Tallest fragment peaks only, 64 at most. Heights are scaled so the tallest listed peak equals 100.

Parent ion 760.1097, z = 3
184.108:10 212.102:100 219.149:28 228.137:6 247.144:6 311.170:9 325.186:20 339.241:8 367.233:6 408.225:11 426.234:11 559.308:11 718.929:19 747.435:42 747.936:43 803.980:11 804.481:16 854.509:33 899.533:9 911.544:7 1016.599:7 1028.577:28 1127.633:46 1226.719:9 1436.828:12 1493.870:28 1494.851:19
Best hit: FVPNITIGPLVVEALRPVTDK, probability 99%
Elemental formula: C106H176N26O29 | Theoretical neutral mass: 2277.3097 Da | Error: -1.0 ppm | Backbone bonds with an ion: 10 of 20 | Protein's organism: Chlamydomonas reinhardtii | Precursor neutral mass: 2277.307 Da | Stretches of unproven order: F1-V2, P3-I5, P9-L10, A14-R16, P17-K21
Peak identities: 184.108: internal PN-CO; 212.102: internal PN; 219.149: a2; 247.144: b2; 311.170: internal VPN; 325.186: internal PNI; 367.233: internal GPLV; 426.234: internal PNIT; 559.308: y5; 718.929: y13 2+; 747.435: y14 2+; 747.936: y14 2+ M+1; 803.980: y15 2+; 804.481: y15 2+ M+1; 854.509: y16 2+; 899.533: y8; 1016.599: y19 2+; 1028.577: y9; 1127.633: y10; 1226.719: y11; 1436.828: y13; 1493.870: y14

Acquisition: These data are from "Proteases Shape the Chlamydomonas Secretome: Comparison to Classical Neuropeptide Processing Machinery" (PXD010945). Origin (species): Chlamydomonas reinhardtii. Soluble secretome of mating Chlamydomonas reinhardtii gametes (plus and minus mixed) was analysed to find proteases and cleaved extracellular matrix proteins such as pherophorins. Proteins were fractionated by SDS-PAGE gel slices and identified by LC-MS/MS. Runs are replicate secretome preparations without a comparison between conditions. Experimental condition: material: soluble secretome of mating gametes; extract: SDS-PAGE gel slice, tryptic digest. The protease used was trypsin. MS instrument: Orbitrap Fusion.